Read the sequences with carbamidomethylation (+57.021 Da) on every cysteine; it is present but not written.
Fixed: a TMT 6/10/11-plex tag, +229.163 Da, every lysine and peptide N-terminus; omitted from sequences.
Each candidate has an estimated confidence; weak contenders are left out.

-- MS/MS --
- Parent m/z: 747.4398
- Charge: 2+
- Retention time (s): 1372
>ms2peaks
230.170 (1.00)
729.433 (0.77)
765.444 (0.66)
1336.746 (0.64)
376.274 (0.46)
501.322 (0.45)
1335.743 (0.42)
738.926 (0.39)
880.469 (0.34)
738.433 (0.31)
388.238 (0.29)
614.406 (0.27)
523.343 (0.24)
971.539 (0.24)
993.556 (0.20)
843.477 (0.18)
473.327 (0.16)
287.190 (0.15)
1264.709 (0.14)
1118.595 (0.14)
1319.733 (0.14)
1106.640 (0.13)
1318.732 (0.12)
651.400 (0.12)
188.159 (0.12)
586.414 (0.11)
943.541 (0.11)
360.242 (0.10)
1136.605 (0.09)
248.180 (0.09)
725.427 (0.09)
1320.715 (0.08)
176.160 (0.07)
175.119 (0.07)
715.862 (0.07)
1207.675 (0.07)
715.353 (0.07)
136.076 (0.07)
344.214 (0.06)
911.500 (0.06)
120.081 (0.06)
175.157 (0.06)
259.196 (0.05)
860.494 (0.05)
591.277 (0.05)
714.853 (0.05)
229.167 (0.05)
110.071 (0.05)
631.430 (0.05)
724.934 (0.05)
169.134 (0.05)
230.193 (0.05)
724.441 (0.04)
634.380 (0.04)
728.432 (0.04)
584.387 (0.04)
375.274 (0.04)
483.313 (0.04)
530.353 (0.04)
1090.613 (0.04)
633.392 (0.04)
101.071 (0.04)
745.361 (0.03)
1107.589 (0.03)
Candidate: GTLIDNQFK 99%
Elemental formula: C62[13C]8H114N14[15N]2O19; Cleavages seen: 8 of 8; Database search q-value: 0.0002; Source protein: STING ER exit protein (STEEP1, E1BYZ0); Taxon: Gallus gallus; Order not fixed by the main ion series: none
Annotated peaks:
101.07 imm Q
120.08 imm F
230.17 tag ion
259.20 a1
287.19 b1
360.24 a2
376.27 y1
388.24 b2
473.33 a3
483.31 b3-H2O
501.32 b3
523.34 y2
586.41 a4
614.41 b4
633.39 y3-H2O
634.38 y3-NH3
651.40 y3
729.43 b5
738.43 parent-H2O++
738.93 parent-NH3++
765.44 y4
843.48 b6
880.47 y5
943.54 a7
971.54 b7
993.56 y6
1090.61 a8
1106.64 y7
1118.60 b8
1207.68 y8

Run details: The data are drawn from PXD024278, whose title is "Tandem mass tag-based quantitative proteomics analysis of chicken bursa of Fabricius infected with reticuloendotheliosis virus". The sample comes from Gallus gallus. Experimental condition: strain: specific-pathogen-free chicken; material: bursa of Fabricius; fraction: 5. Digestion was done with trypsin. Recorded with HCD fragmentation (instrument: Q Exactive Plus).